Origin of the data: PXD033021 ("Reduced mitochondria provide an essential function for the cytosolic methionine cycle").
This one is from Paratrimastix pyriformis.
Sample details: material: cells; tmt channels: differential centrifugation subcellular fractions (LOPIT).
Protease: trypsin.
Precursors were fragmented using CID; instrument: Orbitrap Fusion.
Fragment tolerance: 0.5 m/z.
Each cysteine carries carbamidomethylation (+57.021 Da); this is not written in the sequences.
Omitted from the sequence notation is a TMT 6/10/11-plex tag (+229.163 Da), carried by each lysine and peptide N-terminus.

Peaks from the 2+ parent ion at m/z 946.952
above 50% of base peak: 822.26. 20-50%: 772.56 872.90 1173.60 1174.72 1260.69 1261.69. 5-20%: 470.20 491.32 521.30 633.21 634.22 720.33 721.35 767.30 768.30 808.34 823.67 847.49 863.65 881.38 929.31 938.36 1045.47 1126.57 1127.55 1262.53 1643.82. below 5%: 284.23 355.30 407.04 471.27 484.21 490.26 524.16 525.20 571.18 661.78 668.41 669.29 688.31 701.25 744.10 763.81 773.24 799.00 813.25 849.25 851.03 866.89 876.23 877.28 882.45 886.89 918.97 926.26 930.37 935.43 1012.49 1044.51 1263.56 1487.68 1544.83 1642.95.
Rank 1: GYAFVNYESPEGVTM 99%
PTMs: only the fixed ones; Formula: C83[13C]4H126N17[15N]O27S; Explained intensity: 26%; Specificity: one end was not made by the enzyme
Peak identities:
1260.69: b9
1173.60: b8
633.21: y6
720.33: y7
634.22: y6 isotope
767.30: b5
721.35: y7 isotope
881.38: b6
521.30: b3
1126.57: y10
668.41: b4
849.25: y8
1044.51: b7
882.45: b6 isotope
1012.49: y9
1642.95: b13
407.04: y4
669.29: b4 isotope